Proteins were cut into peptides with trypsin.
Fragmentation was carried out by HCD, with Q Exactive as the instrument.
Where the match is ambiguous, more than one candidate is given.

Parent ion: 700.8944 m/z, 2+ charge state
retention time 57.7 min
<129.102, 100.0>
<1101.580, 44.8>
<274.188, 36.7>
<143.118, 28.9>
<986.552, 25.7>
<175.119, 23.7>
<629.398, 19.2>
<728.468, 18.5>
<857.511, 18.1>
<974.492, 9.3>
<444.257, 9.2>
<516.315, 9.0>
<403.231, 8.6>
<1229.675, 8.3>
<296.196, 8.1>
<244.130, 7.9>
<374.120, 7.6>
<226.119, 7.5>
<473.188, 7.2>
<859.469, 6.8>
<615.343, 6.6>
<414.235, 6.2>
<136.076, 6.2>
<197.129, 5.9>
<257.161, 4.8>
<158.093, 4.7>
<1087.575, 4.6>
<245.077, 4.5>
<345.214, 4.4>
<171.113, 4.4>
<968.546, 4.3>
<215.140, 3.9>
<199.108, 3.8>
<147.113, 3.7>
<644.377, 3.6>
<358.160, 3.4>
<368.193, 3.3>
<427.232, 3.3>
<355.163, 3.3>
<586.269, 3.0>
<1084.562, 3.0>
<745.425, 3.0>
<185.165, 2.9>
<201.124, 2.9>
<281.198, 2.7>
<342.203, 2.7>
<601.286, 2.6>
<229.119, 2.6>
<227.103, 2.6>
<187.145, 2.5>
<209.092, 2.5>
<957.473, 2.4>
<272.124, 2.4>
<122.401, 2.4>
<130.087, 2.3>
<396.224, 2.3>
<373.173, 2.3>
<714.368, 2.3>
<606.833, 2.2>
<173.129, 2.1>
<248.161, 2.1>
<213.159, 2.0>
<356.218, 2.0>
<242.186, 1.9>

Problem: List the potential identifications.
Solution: LTVIDNTSIPATR [98%]

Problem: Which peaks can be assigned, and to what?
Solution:
175.119  y1
444.257  y4
644.377  y6
745.425  y7
859.469  y8
974.492  y9
1087.575  y10
215.140  b2
158.093  y1-NH3
427.232  y4-NH3
957.473  y9-NH3
197.129  b2-H2O
296.196  b3-H2O
187.145  a2
Looks chimeric with: GIKDEEVLIEVR, 2+, precursor 700.39. Ions: b2 171.113, y2 274.188, y3 403.231, b4 414.235, y4 516.315, y5 629.398, y6 728.468, y7 857.511, y8 986.552, y9 1101.580, y10 1229.675